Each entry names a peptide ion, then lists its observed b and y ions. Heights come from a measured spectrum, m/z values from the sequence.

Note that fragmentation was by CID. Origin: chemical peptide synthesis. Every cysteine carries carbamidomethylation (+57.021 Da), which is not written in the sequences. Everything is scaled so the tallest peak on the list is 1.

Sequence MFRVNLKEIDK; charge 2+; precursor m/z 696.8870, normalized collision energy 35
[262.140,0.230] y2
[279.116,0.032] b2
[316.684,0.025] y5++
[373.226,0.046] y6++
[375.224,0.247] y3
[381.210,0.029] b6++
[430.248,0.071] y7++
[435.217,0.195] b3
[445.257,0.104] b7++
[504.266,0.314] y4
[509.779,0.214] b8++
[534.286,0.142] b4
[557.833,0.151] y9++
[566.321,0.403] b9++
[623.834,1.000] b10++
[631.367,0.053] y10++
[632.361,0.536] y5
[648.329,0.236] b5
[745.445,0.058] y6
[761.413,0.370] b6
[859.488,0.028] y7
[889.508,0.350] b7
[958.557,0.036] y8
[1018.550,0.338] b8
[1114.658,0.097] y9
[1131.634,0.283] b9
[1246.661,0.197] b10

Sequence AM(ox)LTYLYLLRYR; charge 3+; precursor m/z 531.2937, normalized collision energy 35
[169.595,0.005] y2++
[175.119,0.015] y1
[219.080,0.474] b2
[247.645,0.004] y3++
[304.187,0.028] y4++
[332.164,0.155] b3
[338.182,0.009] y2
[360.729,0.029] y5++
[433.212,0.076] b4
[494.283,0.032] y3
[498.803,0.213] y7++
[580.335,0.378] y8++
[596.275,0.018] b5
[607.367,0.007] y4
[627.849,0.011] b10++
[630.859,1.000] y9++
[709.359,0.020] b6
[709.381,0.020] b11++
[720.452,0.010] y5
[760.918,0.224] y11++
[872.422,0.009] b7
[883.515,0.001] y6
[985.506,0.002] b8
[996.599,0.001] y7
[1098.590,0.001] b9
[1254.692,0.001] b10

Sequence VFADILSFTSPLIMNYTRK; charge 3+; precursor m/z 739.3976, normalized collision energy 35
[247.144,0.034] b2
[284.166,0.003] y4++
[303.214,0.008] y2
[318.181,0.016] b3
[341.188,0.004] y5++
[404.262,0.004] y3
[406.708,0.006] y6++
[433.208,0.039] b4
[463.250,0.002] y7++
[546.292,0.099] b5
[567.325,0.008] y4
[568.318,0.051] y9++
[611.834,0.096] y10++
[659.376,0.120] b6
[662.358,0.174] y11++
[681.368,0.048] y5
[746.408,0.009] b7
[779.408,0.629] y13++
[812.408,0.021] y6
[835.950,0.760] y14++
[892.492,0.167] y15++
[893.477,0.042] b8
[925.492,0.010] y7
[950.006,0.251] y16++
[985.524,1.000] y17++
[994.524,0.022] b9
[1035.540,0.012] b18++
[1038.576,0.007] y8
[1059.059,0.063] y18++
[1081.556,0.002] b10
[1135.629,0.009] y9
[1178.609,0.002] b11
[1222.661,0.004] y10
[1291.693,0.001] b12
[1323.709,0.001] y11
[1404.777,0.002] b13
[1557.809,0.001] y13